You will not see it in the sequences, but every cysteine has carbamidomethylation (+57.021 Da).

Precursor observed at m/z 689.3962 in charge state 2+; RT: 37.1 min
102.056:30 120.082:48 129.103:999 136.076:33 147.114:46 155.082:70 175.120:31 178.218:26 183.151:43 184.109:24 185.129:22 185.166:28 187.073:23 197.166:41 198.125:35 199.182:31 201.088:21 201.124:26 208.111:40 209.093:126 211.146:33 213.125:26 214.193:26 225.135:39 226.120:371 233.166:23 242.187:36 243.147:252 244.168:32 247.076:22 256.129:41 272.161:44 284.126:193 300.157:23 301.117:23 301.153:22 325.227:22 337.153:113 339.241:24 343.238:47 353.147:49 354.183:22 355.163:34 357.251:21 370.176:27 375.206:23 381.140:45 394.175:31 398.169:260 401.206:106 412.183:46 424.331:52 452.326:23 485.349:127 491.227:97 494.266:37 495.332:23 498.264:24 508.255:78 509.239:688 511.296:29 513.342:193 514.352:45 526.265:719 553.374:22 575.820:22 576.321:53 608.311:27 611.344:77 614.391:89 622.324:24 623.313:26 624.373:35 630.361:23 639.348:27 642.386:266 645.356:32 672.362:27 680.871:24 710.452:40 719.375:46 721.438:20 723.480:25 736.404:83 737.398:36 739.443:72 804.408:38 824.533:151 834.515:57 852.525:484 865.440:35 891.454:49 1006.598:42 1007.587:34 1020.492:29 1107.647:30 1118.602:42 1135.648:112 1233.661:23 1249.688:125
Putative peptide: none found
Neutral mass: 1376.778 Da

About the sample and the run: Recorded for this sample: run type: standard; material: synthetic tryptic peptide pool. Precursors were fragmented using HCD; instrument: Orbitrap Fusion ETD. No biological sample was used; the peptides were synthesised.